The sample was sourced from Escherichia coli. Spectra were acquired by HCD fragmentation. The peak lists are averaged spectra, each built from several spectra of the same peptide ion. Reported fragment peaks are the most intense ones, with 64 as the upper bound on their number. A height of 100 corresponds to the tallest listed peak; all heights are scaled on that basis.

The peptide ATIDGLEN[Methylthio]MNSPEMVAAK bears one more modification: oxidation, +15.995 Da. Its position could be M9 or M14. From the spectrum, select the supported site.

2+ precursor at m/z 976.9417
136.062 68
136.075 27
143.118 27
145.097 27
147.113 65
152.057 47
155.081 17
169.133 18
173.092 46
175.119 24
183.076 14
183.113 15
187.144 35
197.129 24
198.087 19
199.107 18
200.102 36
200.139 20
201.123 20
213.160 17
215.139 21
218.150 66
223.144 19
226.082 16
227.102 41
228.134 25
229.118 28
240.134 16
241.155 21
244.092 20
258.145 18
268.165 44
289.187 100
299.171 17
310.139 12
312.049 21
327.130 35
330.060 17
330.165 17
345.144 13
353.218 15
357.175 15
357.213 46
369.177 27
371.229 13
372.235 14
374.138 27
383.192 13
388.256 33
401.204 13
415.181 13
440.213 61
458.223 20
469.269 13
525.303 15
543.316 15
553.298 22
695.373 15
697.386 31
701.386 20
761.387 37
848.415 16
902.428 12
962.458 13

With the modification on M14 there is a fit to y7 at 761.387, y8 at 848.415 and y9 at 962.458; with it on M9 there is not. It is on M14, making the peptide ATIDGLEN[Methylthio]MNSPEM[Oxidation]VAAK.

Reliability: 99%
Peak identities: {"y1": 147.113, "y2": 218.150, "y3": 289.187, "y4": 388.256, "y7": 761.387, "y8": 848.415, "y9": 962.458, "b2": 173.092, "b4": 401.204, "b5": 458.223, "y2-H2O": 200.139, "y2-NH3": 201.123, "y4-NH3": 371.229, "y7-CH4SO": 697.386, "b2-H2O": 155.081, "b3-H2O": 268.165, "b4-H2O": 383.192, "b5-H2O": 440.213, "b6-H2O": 553.298, "a2": 145.097, "internal TID": 330.165, "internal PEM[Oxidation]": 374.138, "internal DGLE": 415.181}